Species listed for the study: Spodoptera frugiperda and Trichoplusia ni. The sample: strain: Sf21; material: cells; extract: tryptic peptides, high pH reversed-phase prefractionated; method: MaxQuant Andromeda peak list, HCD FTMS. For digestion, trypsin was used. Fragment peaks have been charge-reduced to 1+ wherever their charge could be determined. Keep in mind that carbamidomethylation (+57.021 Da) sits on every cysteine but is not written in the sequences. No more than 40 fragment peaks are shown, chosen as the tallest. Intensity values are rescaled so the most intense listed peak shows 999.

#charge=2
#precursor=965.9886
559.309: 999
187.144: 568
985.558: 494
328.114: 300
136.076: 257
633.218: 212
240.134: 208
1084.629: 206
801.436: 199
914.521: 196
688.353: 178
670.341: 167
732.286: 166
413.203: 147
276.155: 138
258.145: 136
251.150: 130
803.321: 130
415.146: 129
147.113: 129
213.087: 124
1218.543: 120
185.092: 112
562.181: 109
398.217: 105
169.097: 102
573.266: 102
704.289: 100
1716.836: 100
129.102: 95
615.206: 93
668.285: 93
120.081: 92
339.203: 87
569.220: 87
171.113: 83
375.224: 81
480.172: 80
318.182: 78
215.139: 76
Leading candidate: TIPDDSM(+15.99)AVALLEPSVEK
Reliability: 99%
Close rivals: -
Chemical formula: C83H139N19O31S
Monoisotopic mass: 1929.9605 Da
Bonds covered: 10 of 17
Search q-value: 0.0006
From protein: Muscle-specific protein 300 kDa isoform X1 (LOC118265080, A0A9R0F4L3)
Neutral mass: 1929.963 Da
Residues whose order the peaks leave open: T1-I2, P3-A8, P14-S15
Annotated peaks: y5 (559.309), a2 (187.144), y9 (985.558), internal PDD (328.114), internal PDDSM(+15.99)A (633.218), y10 (1084.629), y7 (801.436), y8 (914.521), y6 (688.353), y6-H2O (670.341), internal EPSV (413.203), y2 (276.155), y2-H2O (258.145), internal PDDS (415.146), y1 (147.113), internal PD (213.087), internal PS (185.092), internal PDDSM(+15.99) (562.181), y16 (1716.836), y1-H2O (129.102), internal AV (171.113), y3 (375.224), b2 (215.139)